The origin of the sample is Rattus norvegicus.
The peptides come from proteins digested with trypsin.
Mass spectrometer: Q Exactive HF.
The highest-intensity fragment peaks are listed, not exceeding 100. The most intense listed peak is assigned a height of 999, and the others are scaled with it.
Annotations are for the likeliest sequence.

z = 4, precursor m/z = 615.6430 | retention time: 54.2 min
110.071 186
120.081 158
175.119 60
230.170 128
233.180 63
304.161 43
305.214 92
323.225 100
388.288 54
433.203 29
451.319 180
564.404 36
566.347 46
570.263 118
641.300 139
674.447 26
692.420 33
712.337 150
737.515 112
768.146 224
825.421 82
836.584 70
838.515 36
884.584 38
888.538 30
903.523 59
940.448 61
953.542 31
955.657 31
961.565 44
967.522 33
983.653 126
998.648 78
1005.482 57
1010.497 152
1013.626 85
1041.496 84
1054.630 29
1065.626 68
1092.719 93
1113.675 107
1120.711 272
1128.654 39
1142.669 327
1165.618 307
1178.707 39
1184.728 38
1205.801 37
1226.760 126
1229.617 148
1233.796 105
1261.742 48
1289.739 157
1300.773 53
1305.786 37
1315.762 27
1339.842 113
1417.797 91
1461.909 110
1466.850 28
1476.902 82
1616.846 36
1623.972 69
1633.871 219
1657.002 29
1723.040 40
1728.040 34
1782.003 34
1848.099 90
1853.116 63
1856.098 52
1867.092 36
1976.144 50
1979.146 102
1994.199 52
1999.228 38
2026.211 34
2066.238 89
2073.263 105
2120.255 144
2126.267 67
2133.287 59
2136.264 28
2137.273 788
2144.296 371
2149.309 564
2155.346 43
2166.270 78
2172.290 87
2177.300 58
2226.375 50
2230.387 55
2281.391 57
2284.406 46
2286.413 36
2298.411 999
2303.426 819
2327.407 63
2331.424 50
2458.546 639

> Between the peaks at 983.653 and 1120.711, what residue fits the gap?
Taking the difference yields 137.058, in agreement with histidine (H), residue mass 137.059.

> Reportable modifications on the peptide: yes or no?
Yes, it is modified: a TMTpro tag on the N-terminus, a TMTpro tag on K1, a TMTpro tag on K8 and a TMTpro tag on K10.

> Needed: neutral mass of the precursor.
Mass (neutral) 2458.543 Da, computed as (m/z − 1.00728) × 4.

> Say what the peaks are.
- b4, 1120.711
- immonium H, 110.071
- y1, 451.319
- immonium F, 120.081
- b3, 983.653
- y5, 1226.760
- y6, 1339.842
- b1, 737.515
- b7, 1461.909
- y4, 1113.675
- b5, 1233.796
- a4, 1092.719
- whole tag, 305.214
- y7, 1476.902
- y3, 998.648
- b2, 836.584
- y8, 1623.972
- y2, 566.347
- y9, 1723.040
- a5, 1205.801
- a3, 955.657

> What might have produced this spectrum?
(+304.21)-K(+304.21)VFHILDK(+304.21)DK(+304.21), 99%

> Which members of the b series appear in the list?
b1, b2, b3, b4, b5 and b7.

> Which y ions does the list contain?
y1, y2, y3, y4, y5, y6, y7, y8 and y9.

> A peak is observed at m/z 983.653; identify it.
m/z 983.653 is labelled b3, which refers to the first 3 residues (KVF), charge 1+.